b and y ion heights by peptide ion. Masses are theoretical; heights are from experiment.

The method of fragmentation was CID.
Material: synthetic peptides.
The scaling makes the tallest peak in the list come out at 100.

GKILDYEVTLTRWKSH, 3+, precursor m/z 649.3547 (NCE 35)
186.124 2 b2+
243.109 3 y2+
299.208 6 b3+
371.204 1 y3+
412.292 4 b4+
464.262 1 y7++
510.274 1 b9++
514.785 2 y8++
527.319 9 b5+
557.283 5 y4+
564.320 7 y9++
617.340 3 b11++
628.841 5 y10++
690.382 2 b6+
695.390 3 b12++
710.373 38 y11++
713.384 2 y5+
767.886 35 y12++
788.430 3 b13++
814.432 3 y6+
819.425 3 b7+
824.428 81 y13++
852.478 11 b14++
880.970 100 y14++
895.994 12 b15++
918.493 2 b8+
927.516 2 y7+
945.018 1 y15++
1028.564 2 y8+

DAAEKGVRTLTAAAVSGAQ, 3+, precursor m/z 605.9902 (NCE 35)
275.135 2 y3+
362.167 7 y4+
461.235 2 y5+
532.273 1 y6+
642.849 3 b13++
678.367 5 b14++
727.902 37 b15++
771.418 20 b16++
775.394 1 y9+
799.928 20 b17++
827.437 11 b8+
835.447 100 b18++

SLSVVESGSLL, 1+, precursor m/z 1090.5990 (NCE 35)
476.271 6 y5+
486.292 6 b5+
605.314 20 y6+
615.335 12 b6+
702.367 9 b7+
704.383 8 y7+
759.388 20 b8+
803.451 3 y8+
846.420 31 b9+
890.483 8 y9+
959.504 100 b10+

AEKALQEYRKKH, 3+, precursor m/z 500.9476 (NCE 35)
156.077 10 y1+
201.087 1 b2+
366.219 10 y5++
400.219 3 b4+
494.770 5 y7++
545.288 1 b9++
551.312 7 y8++
586.830 27 y9++
609.336 11 b10++
641.362 1 b6+
650.878 19 y10++
673.383 100 b11++
715.399 1 y11++
770.404 3 b7+

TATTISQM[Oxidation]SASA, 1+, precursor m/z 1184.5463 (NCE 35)
482.192 9 y5+
488.271 4 b5+
610.250 28 y6+
697.282 85 y7+
703.362 13 b7+
810.366 20 y8+
850.398 33 b8+
911.414 22 y9+
937.430 26 b9+
1008.467 72 b10+
1012.462 35 y10+
1095.499 100 b11+

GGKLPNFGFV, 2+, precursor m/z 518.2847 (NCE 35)
243.145 10 b3+
265.155 9 y2+
322.176 6 y3+
356.229 40 b4+
357.700 6 b7++
386.211 3 b8++
453.282 8 b5+
459.745 100 b9++
461.263 6 y8++
469.245 17 y4+
567.325 11 b6+
583.287 8 y5+
680.340 60 y6+
714.393 18 b7+
771.415 23 b8+
793.424 26 y7+
918.483 43 b9+
921.519 2 y8+

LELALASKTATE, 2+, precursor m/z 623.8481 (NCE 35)
243.134 16 b2+
249.108 25 y2+
318.664 1 y6++
320.145 6 y3+
354.182 1 y7++
356.218 17 b3+
413.755 3 b8++
421.193 14 y4+
427.255 28 b4+
446.243 2 y9++
464.279 4 b9++
499.798 9 b10++
502.785 10 y10++
540.339 51 b5+
549.288 43 y5+
550.322 56 b11++
567.306 18 y11++
611.376 50 b6+
636.320 70 y6+
698.408 24 b7+
707.357 100 y7+
820.441 58 y8+
826.503 29 b8+
891.478 25 y9+
927.551 16 b9+
998.588 58 b10+
1004.562 25 y10+
1099.636 33 b11+